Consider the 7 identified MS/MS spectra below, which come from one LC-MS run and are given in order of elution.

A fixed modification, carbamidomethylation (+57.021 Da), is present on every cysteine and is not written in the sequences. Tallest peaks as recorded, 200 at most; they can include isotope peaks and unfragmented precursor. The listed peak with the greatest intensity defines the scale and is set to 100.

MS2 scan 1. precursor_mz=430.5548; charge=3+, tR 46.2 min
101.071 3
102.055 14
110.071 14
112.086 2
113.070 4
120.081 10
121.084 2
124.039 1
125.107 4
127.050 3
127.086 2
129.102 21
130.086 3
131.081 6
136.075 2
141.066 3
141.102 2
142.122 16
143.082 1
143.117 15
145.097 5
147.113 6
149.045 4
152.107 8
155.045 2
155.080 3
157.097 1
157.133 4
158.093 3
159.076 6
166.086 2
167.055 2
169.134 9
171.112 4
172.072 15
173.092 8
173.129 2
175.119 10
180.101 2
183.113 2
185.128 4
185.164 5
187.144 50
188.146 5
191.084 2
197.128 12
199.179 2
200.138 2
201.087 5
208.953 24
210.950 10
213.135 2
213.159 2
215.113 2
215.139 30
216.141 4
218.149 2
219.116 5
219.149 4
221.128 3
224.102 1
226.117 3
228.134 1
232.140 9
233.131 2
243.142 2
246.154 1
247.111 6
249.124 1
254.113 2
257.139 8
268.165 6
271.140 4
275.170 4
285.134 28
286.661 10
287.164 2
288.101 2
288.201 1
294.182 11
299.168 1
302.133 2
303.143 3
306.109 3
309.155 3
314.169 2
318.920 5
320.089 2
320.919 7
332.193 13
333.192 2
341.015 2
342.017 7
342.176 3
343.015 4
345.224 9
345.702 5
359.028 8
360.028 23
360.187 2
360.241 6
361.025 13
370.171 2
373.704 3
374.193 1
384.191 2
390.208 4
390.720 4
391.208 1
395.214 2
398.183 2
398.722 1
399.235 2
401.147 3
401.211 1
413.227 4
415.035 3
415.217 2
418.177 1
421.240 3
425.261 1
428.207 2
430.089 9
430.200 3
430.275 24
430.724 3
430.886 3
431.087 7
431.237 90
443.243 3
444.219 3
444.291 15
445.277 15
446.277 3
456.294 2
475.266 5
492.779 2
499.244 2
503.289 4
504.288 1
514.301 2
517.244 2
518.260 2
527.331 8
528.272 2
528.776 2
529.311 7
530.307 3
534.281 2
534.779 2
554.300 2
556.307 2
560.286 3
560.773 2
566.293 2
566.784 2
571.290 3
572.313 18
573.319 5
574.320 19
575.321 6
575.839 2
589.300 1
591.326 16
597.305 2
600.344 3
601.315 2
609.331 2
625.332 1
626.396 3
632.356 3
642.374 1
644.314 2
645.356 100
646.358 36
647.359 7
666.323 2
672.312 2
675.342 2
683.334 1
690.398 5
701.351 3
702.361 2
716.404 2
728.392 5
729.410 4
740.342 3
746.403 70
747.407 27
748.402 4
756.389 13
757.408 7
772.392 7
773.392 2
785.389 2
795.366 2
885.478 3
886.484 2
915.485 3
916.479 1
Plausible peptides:
* GTM(ox)VLAEPDGRK, probability 90%
Elemental formula: C53H92N16O19S
Intensity explained: 11%
Bond coverage: 9 of 11
Measured neutral mass: 1288.643 Da
Peak annotations: y1+ (147.113) | y3+ (360.241) | y4+ (475.266) | y5+ (572.313) | y5++ (286.661) | y6+ (701.351) | y7+ (772.392) | y8+ (885.478) | y8++ (443.243) | y9++ (492.779) | y10++ (566.293) | b2+ (159.076) | b3+ (306.109) | b5+ (518.260) | b6+ (589.300) | y1-H2O+ (129.102) | y1-NH3+ (130.086) | y5-H2O+ (554.300) | y6-H2O++ (342.176) | b2-H2O+ (141.066) | b3-H2O+ (288.101) | b6-H2O+ (571.290) | a2+ (131.081) | E immonium (102.055) | R-NH3 immonium (112.086) | y5++ isotope (287.164) | y5+ isotope (573.319) | y7+ isotope (773.392) | y8+ isotope (886.484)
Another precursor seems to contribute: LTAELGGAK (2+), giving b2+ (215.139) | y2+ (218.149) | y3+ (275.170) | y4+ (332.193) | b4+ (415.217) | y5+ (445.277) | y6+ (574.320) | y7+ (645.356) | y8+ (746.403)

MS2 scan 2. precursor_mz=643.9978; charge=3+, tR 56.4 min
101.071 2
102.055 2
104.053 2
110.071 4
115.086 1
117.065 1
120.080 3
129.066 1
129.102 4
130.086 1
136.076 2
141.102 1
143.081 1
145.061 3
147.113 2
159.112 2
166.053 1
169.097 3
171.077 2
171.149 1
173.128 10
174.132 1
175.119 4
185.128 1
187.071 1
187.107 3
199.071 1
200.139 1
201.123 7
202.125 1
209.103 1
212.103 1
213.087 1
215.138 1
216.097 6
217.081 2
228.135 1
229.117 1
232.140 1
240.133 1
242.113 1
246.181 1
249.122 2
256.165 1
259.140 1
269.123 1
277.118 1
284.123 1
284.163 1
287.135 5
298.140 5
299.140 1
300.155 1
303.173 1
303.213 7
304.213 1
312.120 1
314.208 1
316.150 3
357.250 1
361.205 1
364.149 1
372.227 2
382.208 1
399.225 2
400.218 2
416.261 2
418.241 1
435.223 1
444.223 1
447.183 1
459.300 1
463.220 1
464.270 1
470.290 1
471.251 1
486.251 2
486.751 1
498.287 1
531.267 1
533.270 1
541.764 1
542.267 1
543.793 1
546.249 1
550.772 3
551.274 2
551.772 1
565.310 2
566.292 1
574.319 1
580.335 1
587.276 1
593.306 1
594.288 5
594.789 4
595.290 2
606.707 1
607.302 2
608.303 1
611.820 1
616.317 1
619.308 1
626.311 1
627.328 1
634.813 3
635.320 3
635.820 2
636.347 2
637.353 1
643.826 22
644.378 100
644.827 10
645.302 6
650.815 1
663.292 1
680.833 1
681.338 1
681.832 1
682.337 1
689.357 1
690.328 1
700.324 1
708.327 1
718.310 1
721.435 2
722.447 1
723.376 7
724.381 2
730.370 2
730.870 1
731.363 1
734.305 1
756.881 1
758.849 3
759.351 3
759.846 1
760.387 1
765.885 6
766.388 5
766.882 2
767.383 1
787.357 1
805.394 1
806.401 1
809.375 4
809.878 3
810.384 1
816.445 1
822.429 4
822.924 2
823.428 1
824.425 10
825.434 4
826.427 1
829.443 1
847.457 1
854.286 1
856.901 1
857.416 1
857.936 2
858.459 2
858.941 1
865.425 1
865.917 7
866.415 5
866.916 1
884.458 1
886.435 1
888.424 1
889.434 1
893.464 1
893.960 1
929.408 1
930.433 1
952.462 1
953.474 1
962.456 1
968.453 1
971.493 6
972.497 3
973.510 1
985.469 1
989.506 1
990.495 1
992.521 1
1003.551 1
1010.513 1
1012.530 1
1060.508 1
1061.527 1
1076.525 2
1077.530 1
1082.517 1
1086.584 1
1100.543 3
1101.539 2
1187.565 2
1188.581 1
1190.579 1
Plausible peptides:
* SGAALAVFHSTGAADDGVRK, probability 99%
Elemental formula: C82H132N26O28
Intensity explained: 20%
Bond coverage: 14 of 19
Measured neutral mass: 1928.972 Da
Peak annotations: y1+ (147.113) | y2+ (303.213) | y4+ (459.300) | y6+ (689.357) | y7+ (760.387) | y10+ (989.506) | y11+ (1076.525) | y12++ (607.302) | y13++ (680.833) | y14++ (730.370) | y15++ (765.885) | y16++ (822.429) | y17++ (857.936) | y18++ (893.464) | b2+ (145.061) | b3+ (216.097) | b4+ (287.135) | b5+ (400.218) | b6+ (471.251) | y1-H2O+ (129.102) | y1-NH3+ (130.086) | y10-H2O+ (971.493) | y10-H2O++ (486.251) | y15-H2O++ (756.881) | y18-H2O++ (884.458) | b4-H2O+ (269.123) | b5-H2O+ (382.208) | a2+ (117.065) | a4+ (259.140) | internal AAL (256.165) | H immonium (110.071) | F immonium (120.080) | y2+ isotope (304.213) | y10-H2O++ isotope (486.751) | y13++ isotope (681.338) | y14++ isotope (730.870) | y15++ isotope (766.388) | y16++ isotope (822.924) | y16++ 2nd isotope (823.428) | y18++ isotope (893.960) | y10-H2O+ isotope (972.497) | y11+ isotope (1077.530)
Another precursor seems to contribute: VSEFTSAFDKR (2+), giving y1+ (175.119) | b2+ (187.107) | b3+ (316.150) | y3+ (418.241) | b4+ (463.220) | y4+ (565.310) | y5+ (636.347) | y6+ (723.376) | y7+ (824.425) | y10+ (1187.565)

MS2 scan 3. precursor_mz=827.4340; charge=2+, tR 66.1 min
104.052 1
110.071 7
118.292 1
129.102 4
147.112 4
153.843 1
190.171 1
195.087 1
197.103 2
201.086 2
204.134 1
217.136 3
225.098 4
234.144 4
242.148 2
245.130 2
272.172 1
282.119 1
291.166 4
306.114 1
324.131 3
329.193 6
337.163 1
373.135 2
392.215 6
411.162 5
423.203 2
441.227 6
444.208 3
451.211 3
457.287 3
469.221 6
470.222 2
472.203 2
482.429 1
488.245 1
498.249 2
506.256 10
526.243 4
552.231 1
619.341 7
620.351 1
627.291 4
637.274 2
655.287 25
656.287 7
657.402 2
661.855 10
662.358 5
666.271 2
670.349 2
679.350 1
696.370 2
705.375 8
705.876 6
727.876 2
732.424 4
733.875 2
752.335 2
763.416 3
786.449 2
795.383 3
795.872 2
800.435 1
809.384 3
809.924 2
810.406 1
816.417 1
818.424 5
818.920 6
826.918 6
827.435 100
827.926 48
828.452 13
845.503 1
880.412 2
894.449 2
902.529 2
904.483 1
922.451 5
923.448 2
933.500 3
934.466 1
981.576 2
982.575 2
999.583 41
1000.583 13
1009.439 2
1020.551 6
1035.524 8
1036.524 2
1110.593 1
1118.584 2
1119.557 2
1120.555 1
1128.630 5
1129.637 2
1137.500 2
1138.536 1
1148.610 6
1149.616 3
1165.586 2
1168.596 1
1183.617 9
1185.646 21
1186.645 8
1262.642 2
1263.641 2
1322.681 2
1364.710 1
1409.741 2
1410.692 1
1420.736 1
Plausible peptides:
* MLSHGEPGLIINTGSK, probability 99%
Elemental formula: C71H120N20O23S
Intensity explained: 70%
Bond coverage: 14 of 15
Measured neutral mass: 1652.853 Da
Peak annotations: y1+ (147.112) | y2+ (234.144) | y3+ (291.166) | y4+ (392.215) | y5+ (506.256) | y6+ (619.341) | y7+ (732.424) | y8+ (845.503) | y9+ (902.529) | y10+ (999.583) | y11+ (1128.630) | y12+ (1185.646) | y13++ (661.855) | y14+ (1409.741) | y14++ (705.375) | b2+ (245.130) | b4+ (469.221) | b5+ (526.243) | b6+ (655.287) | b7+ (752.335) | b9+ (922.451) | b10+ (1035.524) | b11+ (1148.610) | b12+ (1262.642) | b14+ (1420.736) | y1-H2O+ (129.102) | y5-H2O+ (488.245) | y10-H2O+ (981.576) | y14-H2O++ (696.370) | b4-H2O+ (451.211) | b6-H2O+ (637.274) | a2+ (217.136) | a4+ (441.227) | a5+ (498.249) | a6+ (627.291) | a9+ (894.449) | p-H2O++ (818.424) | p-NH3++ (818.920) | p++ (827.435) | internal HG (195.087) | internal SH-CO (197.103) | internal SH (225.098) | internal SHG (282.119) | internal HGE (324.131) | internal SHGE (411.162) | M immonium (104.052) | H immonium (110.071) | b4+ isotope (470.222) | b6+ isotope (656.287) | y13++ isotope (662.358) | y14++ isotope (705.876) | b9+ isotope (923.448) | y10-H2O+ isotope (982.575) | y10+ isotope (1000.583) | b10+ isotope (1036.524) | y11+ isotope (1129.637) | b11+ isotope (1149.616) | y12+ isotope (1186.645) | b12+ isotope (1263.641)

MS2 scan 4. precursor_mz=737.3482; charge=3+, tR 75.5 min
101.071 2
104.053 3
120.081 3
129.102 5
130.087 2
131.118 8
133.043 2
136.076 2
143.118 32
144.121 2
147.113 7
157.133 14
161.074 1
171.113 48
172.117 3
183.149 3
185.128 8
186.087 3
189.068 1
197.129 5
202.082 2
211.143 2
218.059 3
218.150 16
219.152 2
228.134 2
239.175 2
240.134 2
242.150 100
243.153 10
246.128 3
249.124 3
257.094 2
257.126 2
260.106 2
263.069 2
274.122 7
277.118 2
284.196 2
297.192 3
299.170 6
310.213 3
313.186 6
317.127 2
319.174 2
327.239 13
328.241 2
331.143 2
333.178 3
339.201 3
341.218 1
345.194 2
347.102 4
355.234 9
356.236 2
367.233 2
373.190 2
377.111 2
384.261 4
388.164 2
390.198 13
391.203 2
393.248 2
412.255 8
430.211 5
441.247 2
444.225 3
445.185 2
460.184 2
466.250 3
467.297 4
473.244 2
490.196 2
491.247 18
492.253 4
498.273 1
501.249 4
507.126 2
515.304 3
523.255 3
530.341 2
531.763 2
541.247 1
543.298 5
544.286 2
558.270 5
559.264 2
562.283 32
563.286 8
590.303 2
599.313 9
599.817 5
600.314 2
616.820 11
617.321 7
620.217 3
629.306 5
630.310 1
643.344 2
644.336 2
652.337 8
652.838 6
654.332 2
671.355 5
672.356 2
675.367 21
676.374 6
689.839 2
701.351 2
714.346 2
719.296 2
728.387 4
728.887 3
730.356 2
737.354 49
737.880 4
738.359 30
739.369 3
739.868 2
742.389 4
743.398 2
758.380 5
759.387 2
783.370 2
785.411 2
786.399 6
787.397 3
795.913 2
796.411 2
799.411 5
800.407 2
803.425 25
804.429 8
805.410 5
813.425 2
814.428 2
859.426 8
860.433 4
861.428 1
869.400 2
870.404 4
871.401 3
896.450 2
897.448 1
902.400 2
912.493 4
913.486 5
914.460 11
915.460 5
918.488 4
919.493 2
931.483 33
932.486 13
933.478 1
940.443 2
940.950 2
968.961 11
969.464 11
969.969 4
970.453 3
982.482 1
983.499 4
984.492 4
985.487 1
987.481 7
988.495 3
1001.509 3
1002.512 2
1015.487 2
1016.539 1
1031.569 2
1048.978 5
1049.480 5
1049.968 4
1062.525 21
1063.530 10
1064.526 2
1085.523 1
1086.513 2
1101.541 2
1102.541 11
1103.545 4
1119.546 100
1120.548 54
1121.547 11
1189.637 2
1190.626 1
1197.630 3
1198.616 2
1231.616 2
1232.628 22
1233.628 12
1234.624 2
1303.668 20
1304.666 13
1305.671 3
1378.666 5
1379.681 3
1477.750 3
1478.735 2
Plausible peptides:
* ICGCEIVFETGNNADRLNK, probability 90%
Elemental formula: C91H148N28O32S2
Intensity explained: 12%
Bond coverage: 10 of 18
Measured neutral mass: 2209.023 Da
Peak annotations: y1+ (147.113) | y4+ (530.341) | y9+ (1001.509) | y11+ (1231.616) | y12+ (1378.666) | y12++ (689.839) | y13+ (1477.750) | y14++ (795.913) | y16++ (940.443) | y17++ (968.961) | y18++ (1048.978) | b2+ (274.122) | b3+ (331.143) | b5+ (620.217) | y1-H2O+ (129.102) | y1-NH3+ (130.087) | y7-NH3+ (813.425) | y9-H2O+ (983.499) | y9-NH3+ (984.492) | y10-NH3+ (1085.523) | a2+ (246.128) | p+++ (737.354) | F immonium (120.081) | C(cam) immonium (133.043) | y14++ isotope (796.411) | y7-NH3+ isotope (814.428) | y16++ isotope (940.950) | y17++ isotope (969.464) | y17++ 2nd isotope (969.969) | y9-NH3+ isotope (985.487) | y9+ isotope (1002.512) | y18++ isotope (1049.480) | y12+ isotope (1379.681)
Another precursor seems to contribute: AVALGMQQIATGDAK (2+), giving b2+ (171.113) | y2+ (218.150) | b3+ (242.150) | y3+ (333.178) | b4+ (355.234) | y4+ (390.198) | b5+ (412.255) | y5+ (491.247) | b6+ (543.298) | y6+ (562.283) | b7+ (671.355) | y7+ (675.367) | b8+ (799.411) | y8+ (803.425) | b9+ (912.493) | y9+ (931.483) | y10+ (1062.525) | y11+ (1119.546) | y12+ (1232.628) | y13+ (1303.668)

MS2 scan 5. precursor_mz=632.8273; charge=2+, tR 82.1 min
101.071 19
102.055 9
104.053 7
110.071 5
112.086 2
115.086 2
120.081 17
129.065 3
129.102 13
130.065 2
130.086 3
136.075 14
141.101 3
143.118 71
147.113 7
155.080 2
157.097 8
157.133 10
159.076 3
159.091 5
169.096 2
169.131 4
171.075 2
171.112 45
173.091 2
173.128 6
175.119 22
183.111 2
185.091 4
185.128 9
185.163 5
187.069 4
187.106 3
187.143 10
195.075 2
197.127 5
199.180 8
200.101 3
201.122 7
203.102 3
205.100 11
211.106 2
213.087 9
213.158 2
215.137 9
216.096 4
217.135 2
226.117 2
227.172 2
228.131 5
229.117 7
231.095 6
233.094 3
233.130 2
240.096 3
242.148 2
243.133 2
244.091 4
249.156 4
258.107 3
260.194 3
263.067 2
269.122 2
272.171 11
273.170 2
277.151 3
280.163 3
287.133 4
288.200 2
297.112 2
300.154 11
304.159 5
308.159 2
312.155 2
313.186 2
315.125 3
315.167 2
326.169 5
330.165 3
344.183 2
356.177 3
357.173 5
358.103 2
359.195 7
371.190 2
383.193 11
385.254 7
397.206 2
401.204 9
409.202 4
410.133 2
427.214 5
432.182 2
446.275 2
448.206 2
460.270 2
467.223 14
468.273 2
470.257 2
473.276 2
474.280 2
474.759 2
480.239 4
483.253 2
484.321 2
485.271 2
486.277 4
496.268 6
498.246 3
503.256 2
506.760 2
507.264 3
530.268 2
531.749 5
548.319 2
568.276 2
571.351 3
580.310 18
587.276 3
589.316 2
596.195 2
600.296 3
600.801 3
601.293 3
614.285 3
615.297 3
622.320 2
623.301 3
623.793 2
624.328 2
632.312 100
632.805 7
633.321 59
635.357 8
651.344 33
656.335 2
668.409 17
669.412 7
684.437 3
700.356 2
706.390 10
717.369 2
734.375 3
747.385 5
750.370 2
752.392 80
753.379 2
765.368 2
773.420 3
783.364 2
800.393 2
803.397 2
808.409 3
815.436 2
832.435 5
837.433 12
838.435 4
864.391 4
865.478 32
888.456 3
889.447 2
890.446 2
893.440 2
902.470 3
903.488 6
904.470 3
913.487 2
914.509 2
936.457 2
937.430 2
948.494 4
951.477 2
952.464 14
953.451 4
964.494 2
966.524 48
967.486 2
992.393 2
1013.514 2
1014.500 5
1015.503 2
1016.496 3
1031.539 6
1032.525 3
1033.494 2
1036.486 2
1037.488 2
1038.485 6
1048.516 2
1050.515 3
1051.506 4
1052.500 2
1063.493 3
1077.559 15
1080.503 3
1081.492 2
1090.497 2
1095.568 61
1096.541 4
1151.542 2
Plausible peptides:
* LAQDMASLM(ox)LR, probability 90%
Elemental formula: C52H93N15O17S2
Intensity explained: 10%
Bond coverage: 9 of 10
Measured neutral mass: 1263.640 Da
Peak annotations: y1+ (175.119) | y2+ (288.200) | y4+ (548.319) | y5+ (635.357) | y6+ (706.390) | y7+ (837.433) | y8+ (952.464) | y9+ (1080.503) | y10+ (1151.542) | b2+ (185.128) | b3+ (313.186) | y4-CH4SO+ (484.321) | y8-CH4SO+ (888.456) | y9-NH3+ (1063.493) | a2+ (157.133) | Q immonium (101.071) | M immonium (104.053) | R-NH3 immonium (112.086) | y7+ isotope (838.435)
Another precursor seems to contribute: AVETLTALYER (2+), giving b2+ (171.112) | b3+ (300.154) | y2+ (304.159) | b4+ (401.204) | y3+ (467.223) | y4+ (580.310) | y5+ (651.344) | y6+ (752.392) | y7+ (865.478) | y8+ (966.524) | y9+ (1095.568)

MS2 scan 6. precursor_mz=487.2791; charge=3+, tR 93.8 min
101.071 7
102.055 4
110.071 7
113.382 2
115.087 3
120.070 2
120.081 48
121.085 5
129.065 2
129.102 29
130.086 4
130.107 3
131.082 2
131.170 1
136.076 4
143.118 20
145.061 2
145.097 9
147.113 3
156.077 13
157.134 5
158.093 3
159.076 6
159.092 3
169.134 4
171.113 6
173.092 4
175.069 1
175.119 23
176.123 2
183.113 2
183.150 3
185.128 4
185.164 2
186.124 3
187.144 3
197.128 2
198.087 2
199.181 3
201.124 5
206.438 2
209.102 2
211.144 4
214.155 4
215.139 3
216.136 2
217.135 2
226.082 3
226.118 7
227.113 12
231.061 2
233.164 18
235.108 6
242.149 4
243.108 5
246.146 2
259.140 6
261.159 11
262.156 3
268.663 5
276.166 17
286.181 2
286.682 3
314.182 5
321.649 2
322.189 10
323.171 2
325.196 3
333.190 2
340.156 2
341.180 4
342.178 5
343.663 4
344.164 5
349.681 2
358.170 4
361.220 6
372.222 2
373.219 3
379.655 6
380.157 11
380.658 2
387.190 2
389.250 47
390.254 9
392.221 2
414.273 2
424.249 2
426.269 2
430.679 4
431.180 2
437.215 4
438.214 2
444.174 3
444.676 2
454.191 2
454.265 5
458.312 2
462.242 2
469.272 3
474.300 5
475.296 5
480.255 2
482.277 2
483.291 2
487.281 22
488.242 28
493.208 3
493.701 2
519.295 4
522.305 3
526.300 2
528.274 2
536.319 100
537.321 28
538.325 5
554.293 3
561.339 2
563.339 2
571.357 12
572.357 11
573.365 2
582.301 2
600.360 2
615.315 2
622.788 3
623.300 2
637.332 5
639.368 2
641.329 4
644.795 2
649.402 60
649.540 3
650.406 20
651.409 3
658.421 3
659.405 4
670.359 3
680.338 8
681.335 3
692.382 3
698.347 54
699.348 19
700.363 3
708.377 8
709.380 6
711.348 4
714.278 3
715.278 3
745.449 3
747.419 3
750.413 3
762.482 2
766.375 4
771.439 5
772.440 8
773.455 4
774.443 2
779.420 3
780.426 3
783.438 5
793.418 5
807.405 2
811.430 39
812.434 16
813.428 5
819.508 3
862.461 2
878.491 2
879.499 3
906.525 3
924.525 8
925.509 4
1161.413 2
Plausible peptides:
* DGGKPVSGILFLTR, probability 99%
Elemental formula: C66H110N18O19
Intensity explained: 56%
Bond coverage: 9 of 13
Measured neutral mass: 1458.815 Da
Peak annotations: y1+ (175.119) | y2+ (276.166) | y3+ (389.250) | y4+ (536.319) | y4++ (268.663) | y5+ (649.402) | y6+ (762.482) | y7+ (819.508) | b4+ (358.170) | b6+ (554.293) | b7+ (641.329) | b8+ (698.347) | b9+ (811.430) | y1-NH3+ (158.093) | y2-NH3+ (259.140) | y3-NH3+ (372.222) | y3-H2O++ (186.124) | y4-NH3+ (519.295) | b5-H2O+ (437.215) | b8-H2O+ (680.338) | b9-H2O+ (793.418) | a2+ (145.061) | a6+ (526.300) | a9+ (783.438) | p+++ (487.281) | internal GI-CO (143.118) | internal PV-CO (169.134) | internal GI (171.113) | internal LT-CO (187.144) | internal PV (197.128) | internal LT (215.139) | internal LF-CO (233.164) | internal LF (261.159) | internal PVSG (341.180) | internal PVSGI (454.265) | F immonium (120.081) | F immonium isotope (121.085) | y1+ isotope (176.123) | y3+ isotope (390.254) | y4+ isotope (537.321) | y4+ 2nd isotope (538.325) | y5+ isotope (650.406) | y5+ 2nd isotope (651.409) | b8-H2O+ isotope (681.335) | b8+ isotope (699.348) | b9+ isotope (812.434)

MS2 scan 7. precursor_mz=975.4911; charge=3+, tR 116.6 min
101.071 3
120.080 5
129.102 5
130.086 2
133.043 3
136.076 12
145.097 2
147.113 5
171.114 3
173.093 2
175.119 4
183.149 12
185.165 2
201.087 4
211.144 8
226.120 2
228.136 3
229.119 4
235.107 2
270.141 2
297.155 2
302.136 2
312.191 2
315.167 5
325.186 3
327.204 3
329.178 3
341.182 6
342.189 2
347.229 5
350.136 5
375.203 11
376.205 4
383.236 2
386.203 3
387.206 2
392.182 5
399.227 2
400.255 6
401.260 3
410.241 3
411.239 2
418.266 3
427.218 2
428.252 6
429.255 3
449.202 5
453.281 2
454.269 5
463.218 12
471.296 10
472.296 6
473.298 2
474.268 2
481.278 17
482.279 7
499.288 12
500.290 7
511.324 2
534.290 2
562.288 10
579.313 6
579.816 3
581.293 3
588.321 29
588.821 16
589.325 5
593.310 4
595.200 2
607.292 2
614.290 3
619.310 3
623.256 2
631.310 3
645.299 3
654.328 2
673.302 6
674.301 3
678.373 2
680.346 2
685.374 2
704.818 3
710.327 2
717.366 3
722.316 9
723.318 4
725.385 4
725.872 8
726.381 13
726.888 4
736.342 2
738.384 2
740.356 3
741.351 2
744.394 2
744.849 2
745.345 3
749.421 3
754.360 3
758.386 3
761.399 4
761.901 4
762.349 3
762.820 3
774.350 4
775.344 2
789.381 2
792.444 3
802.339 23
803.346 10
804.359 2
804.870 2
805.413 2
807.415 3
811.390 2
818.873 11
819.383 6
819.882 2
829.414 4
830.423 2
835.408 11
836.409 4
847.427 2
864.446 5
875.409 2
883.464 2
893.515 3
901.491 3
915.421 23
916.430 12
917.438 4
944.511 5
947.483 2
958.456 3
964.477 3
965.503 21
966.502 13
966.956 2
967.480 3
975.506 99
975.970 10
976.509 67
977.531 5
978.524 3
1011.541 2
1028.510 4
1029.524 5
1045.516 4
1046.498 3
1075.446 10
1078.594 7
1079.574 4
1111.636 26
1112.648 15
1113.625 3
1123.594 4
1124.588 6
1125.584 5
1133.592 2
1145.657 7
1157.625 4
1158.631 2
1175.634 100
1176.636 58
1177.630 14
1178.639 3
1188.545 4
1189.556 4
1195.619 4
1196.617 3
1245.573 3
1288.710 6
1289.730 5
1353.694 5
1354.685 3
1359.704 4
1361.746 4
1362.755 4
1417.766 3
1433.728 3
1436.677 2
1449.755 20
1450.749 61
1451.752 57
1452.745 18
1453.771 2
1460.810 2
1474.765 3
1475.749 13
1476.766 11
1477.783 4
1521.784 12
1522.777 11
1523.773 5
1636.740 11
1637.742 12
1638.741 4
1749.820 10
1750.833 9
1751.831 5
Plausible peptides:
* LDYAVCLPDKCTAEIPLTDAM(ox)IASLK, probability 99%
Elemental formula: C127H210N30O42S3
Intensity explained: 43%
Bond coverage: 17 of 25
Measured neutral mass: 2923.451 Da
Peak annotations: y1+ (147.113) | y3+ (347.229) | y4+ (418.266) | y7+ (749.421) | y8+ (864.446) | y9+ (965.503) | y10+ (1078.594) | y11+ (1175.634) | y11++ (588.321) | y12+ (1288.710) | y13+ (1417.766) | y19++ (1045.516) | b2+ (229.119) | b3+ (392.182) | b4+ (463.218) | b5+ (562.288) | b6+ (722.316) | b7+ (835.408) | b12+ (1436.677) | b13++ (754.360) | b14+ (1636.740) | b14++ (818.873) | b15+ (1749.820) | b15++ (875.409) | y1-H2O+ (129.102) | y1-NH3+ (130.086) | y4-H2O+ (400.255) | y8-NH3+ (847.427) | y9-H2O+ (947.483) | y11-CH4SO+ (1111.636) | y11-H2O+ (1157.625) | y11-H2O++ (579.313) | b12-NH3++ (710.327) | b13-H2O++ (745.345) | b16-NH3++ (915.421) | b21-H2O++ (1188.545) | b22-NH3++ (1245.573) | a5+ (534.290) | internal TA-CO (145.097) | internal AV (171.114) | internal TA (173.093) | internal LP-CO (183.149) | internal AE (201.087) | internal LP (211.144) | internal YA (235.107) | internal TAE (302.136) | internal PLT (312.191) | internal PDK (341.182) | internal DYA (350.136) | internal PLTD (427.218) | internal DYAV (449.202) | internal LPDK (454.269) | internal PDKCTA (673.302) | C(cam) immonium (133.043) | Y immonium (136.076) | internal PDK isotope (342.189) | y4-H2O+ isotope (401.260) | y11-H2O++ isotope (579.816) | y11++ isotope (588.821) | y11++ 2nd isotope (589.325) | internal PDKCTA isotope (674.301) | b6+ isotope (723.318) | b7+ isotope (836.409) | y9+ isotope (966.502) | y11-CH4SO+ isotope (1112.648) | y11-H2O+ isotope (1158.631) | y11+ isotope (1176.636) | y11+ 2nd isotope (1177.630) | y11+ 3rd isotope (1178.639) | b14+ isotope (1637.742) | b14+ 2nd isotope (1638.741) | b15+ isotope (1750.833) | b15+ 2nd isotope (1751.831)
Another precursor seems to contribute: TGVGLAPGTAFGQGGELFLR (2+), giving y1+ (175.119) | b4+ (315.167) | b5+ (428.252) | b6+ (499.288) | y10+ (1123.594) | y14+ (1449.755)

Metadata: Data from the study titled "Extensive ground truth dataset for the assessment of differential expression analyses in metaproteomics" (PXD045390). A ground-truth metaproteomics dataset built to benchmark statistical methods for differential protein abundance. Six microbes were grown in biological quadruplicate under one or two conditions (temperature, light, medium, or closely related strains) and their peptides were mixed at defined ratios into three background matrices (mouse feces, sterile corn root, gnotobiotic mouse feces), giving 13 mixes of different complexity in quadruplicate; pure cultures were also measured. The digesting enzyme was trypsin. Spectra were acquired by HCD fragmentation; the instrument was Orbitrap Exploris 480.